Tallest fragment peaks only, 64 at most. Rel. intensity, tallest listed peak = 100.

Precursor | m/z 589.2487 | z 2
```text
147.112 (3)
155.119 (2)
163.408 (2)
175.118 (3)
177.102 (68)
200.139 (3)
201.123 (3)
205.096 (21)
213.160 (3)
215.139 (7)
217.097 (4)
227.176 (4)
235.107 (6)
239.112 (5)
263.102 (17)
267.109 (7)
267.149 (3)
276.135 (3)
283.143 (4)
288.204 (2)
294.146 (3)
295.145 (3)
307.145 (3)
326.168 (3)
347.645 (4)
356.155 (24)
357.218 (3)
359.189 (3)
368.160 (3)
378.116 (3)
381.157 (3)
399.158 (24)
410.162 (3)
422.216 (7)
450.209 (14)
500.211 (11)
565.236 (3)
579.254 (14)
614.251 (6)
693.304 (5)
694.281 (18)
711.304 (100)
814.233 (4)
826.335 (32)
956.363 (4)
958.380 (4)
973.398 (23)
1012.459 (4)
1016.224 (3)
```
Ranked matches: {"GFFDPNTHEN": "firm"}
PTMs: none
Theoretical neutral mass: 1176.4836 Da
Precursor error: -0.6 ppm
Share of listed intensity explained: 80%
Backbone bonds with an ion: 6 of 9
Precursor neutral mass: 1176.483 Da
Order not shown by the fragments: G1-F2, H8-N10
Peaks accounted for:
711.304: y6
177.102: a2
826.335: y7
356.155: y6^2
399.158: y3
973.398: y8
205.096: b2
694.281: y6-NH3
263.102: internal FD
579.254: internal PNTHE
450.209: internal PNTH
500.211: y4
267.109: internal HE
235.107: internal FD-CO
614.251: y5
239.112: internal TH
956.363: y8-NH3
347.645: y6-NH3^2
295.145: internal FF
267.149: internal FF-CO

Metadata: This sample is of Homo sapiens origin. Sample conditions: strain: LS174T; material: colon epithelial cell line. Proteolysis was carried out with trypsin. Tandem mass spectra were obtained on Q Exactive. Fragment peaks have been charge-reduced to 1+ wherever their charge could be determined.